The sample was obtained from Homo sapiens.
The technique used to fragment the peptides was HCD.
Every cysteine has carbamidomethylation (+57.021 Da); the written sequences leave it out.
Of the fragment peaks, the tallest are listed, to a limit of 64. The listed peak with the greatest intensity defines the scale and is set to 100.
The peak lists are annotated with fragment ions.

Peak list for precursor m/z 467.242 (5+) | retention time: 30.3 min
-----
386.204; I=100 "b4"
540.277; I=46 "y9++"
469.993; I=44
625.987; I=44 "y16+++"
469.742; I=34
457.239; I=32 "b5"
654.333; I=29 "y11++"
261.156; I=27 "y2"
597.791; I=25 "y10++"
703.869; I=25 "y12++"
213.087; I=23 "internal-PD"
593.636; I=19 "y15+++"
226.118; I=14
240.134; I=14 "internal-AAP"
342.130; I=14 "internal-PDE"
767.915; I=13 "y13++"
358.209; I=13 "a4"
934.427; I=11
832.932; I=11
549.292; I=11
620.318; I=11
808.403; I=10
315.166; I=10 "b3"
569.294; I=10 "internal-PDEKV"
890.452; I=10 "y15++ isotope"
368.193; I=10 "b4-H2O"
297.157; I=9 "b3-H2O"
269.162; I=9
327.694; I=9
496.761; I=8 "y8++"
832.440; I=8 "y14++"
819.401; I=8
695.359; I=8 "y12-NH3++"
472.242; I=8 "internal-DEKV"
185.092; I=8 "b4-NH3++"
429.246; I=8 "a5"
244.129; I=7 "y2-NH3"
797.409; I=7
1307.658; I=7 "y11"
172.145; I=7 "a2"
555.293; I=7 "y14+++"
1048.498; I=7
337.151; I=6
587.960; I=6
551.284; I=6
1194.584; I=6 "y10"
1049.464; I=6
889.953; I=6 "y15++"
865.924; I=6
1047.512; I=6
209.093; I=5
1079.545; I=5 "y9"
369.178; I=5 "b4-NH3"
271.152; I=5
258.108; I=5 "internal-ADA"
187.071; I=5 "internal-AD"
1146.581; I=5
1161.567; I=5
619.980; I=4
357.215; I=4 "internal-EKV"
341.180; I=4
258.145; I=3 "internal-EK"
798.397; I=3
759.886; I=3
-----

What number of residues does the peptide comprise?
21 residues.

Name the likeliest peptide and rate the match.
KADAAPDEKVLDSGFREIENK (firm, 99%)

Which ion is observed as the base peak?
m/z 386.204: b4, the first 4 residues (KADA), charge 1+.

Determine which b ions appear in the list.
b3, b4 and b5.